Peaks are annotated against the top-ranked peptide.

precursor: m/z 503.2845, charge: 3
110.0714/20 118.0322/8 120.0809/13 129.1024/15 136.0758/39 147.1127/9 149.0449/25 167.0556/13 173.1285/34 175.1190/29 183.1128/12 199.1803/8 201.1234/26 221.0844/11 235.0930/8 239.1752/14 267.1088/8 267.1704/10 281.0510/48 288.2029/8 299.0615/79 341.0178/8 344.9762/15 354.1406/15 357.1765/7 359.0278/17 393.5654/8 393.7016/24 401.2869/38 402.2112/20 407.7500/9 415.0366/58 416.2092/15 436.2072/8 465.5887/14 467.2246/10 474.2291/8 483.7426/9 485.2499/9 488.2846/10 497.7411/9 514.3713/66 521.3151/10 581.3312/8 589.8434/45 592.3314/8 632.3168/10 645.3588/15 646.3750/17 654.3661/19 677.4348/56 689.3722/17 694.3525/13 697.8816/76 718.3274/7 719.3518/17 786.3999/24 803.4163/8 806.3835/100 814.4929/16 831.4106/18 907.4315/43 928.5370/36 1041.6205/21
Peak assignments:
mz,ion
175.12,y1 +R
288.20,y2 +L
401.29,y3 +L
514.37,y4 +I
677.43,y5 +Y
814.49,y6 +H
407.75,y6²⁺
928.54,y7 +N
1041.62,y8 +L
521.32,y8²⁺
589.84,y9²⁺ +H
393.57,y9³⁺
654.37,y10²⁺ +E
697.88,y11²⁺ +S
465.59,y11³⁺
201.12,b2 +LS
467.22,b4 +EH
694.35,b6 +LN
831.41,b7 +H
416.21,b7²⁺
497.74,b8²⁺ +Y
581.33,y9-NH3²⁺
645.36,y10-H2O²⁺
689.37,y11-NH3²⁺
183.11,b2-H2O
173.13,a2
803.42,a7
267.11,int EH
354.14,int SEH
110.07,imm H
136.08,imm Y
Candidate: LSEHLNHYILLR 0.99
Calculated monoisotopic mass: 1506.8307 Da | Precursor mass error: +0.6 ppm | Taxon: Saccharomyces cerevisiae | Measured neutral mass: 1506.832 Da

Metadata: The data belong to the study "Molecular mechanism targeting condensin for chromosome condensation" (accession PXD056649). The biological source of the sample is Saccharomyces cerevisiae. The sample: material: recombinant full-length Sgo1 with condensin holo-complex; treatment: BS3 crosslinking; extract: gel band, GluC then trypsin digest. The digesting enzyme was trypsin. Recorded on Orbitrap Fusion Lumos.